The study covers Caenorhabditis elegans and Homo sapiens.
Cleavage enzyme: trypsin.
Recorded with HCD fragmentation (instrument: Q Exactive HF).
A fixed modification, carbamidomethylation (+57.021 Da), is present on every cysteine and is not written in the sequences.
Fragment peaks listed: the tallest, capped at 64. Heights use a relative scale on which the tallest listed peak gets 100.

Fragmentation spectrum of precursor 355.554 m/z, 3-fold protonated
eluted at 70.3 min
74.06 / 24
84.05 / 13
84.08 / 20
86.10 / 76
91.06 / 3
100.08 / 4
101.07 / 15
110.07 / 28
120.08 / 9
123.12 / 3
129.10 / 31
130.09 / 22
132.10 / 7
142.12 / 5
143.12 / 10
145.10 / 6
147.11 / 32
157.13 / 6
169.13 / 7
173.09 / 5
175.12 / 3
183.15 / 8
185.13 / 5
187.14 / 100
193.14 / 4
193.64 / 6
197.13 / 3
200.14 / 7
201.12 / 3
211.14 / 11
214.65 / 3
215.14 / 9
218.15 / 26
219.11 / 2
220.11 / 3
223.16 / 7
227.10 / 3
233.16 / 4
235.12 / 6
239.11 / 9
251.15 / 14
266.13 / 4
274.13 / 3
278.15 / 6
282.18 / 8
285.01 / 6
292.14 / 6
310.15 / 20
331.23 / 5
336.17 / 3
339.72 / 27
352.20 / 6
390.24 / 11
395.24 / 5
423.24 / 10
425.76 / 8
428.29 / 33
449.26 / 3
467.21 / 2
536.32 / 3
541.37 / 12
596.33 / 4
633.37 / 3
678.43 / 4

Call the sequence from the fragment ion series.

Precursor at m/z 355.554 and 3+, hence neutral mass 1063.640 Da.

For the y series, read from the C-terminus and start from water plus a proton (19.018):
y1 147.11: +128.09 = K
y2 218.15: +71.04 = A
y3 331.23: +113.08 = L/I
y4 428.29: +97.06 = P
y5 541.37: +113.08 = L/I
y6 678.43: +137.06 = H
MH+ minus the last y ion: 386.22 = a gap, left open

Result: {386.22}HLPLAK, incomplete where a mass is shown. L is written for L/I.

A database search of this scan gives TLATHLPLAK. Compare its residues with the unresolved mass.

386.22 Da is TLAT, whose residues add up to 386.217.
Total: 1063.639 Da calculated, 1063.640 Da from the precursor.

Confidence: confident
Marked peaks: 74.06 is y1++, 84.08 is Imm-K-NH3, 86.10 is Imm-L/I, 110.07 is Imm-H, 129.10 is y1-H2O, 130.09 is y1-NH3, 145.10 is internal AT-CO, 147.11 is y1, 157.13 is internal LA-CO, 173.09 is internal AT, 183.15 is internal LP-CO, 185.13 is internal LA, 187.14 is a2, 197.13 is b2-H2O, 200.14 is y2-H2O, 201.12 is y2-NH3, 211.14 is internal LP, 214.65 is y4++, 215.14 is b2, 218.15 is y2, 223.16 is internal HL-CO, 239.11 is internal TH, 251.15 is internal HL, 282.18 is internal PLA, 292.14 is internal ATH-H2O, 310.15 is internal ATH, 331.23 is y3, 339.72 is y6++, 352.20 is internal THL, 390.24 is y7++, 423.24 is internal LATH, 425.76 is y8++, 428.29 is y4, 541.37 is y5, 678.43 is y6